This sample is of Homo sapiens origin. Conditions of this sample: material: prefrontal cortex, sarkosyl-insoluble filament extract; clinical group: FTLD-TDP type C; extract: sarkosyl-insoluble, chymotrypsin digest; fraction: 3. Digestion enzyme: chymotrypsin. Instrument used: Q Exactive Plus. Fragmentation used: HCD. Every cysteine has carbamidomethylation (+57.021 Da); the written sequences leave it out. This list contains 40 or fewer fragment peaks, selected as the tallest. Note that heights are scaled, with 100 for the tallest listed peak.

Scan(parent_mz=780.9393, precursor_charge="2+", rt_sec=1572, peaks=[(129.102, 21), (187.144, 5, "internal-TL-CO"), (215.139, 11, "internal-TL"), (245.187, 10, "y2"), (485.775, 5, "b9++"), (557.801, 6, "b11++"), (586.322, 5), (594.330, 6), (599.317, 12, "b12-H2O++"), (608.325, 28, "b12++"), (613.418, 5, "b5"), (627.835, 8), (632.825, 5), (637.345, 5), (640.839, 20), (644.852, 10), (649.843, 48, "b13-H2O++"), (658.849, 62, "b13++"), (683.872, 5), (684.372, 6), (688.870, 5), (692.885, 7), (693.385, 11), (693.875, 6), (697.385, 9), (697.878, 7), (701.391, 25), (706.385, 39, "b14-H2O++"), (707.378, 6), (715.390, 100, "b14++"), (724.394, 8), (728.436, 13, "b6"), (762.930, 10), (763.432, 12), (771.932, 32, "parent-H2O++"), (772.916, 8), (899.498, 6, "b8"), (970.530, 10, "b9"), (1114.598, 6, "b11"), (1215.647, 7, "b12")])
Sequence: KVTRKDGNASGTTLL
Match confidence: 99%
Other candidates: none found
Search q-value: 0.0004
Measured neutral mass: 1559.864 Da
Residues whose order the peaks leave open: K1-K5, G7-N8, S10-G11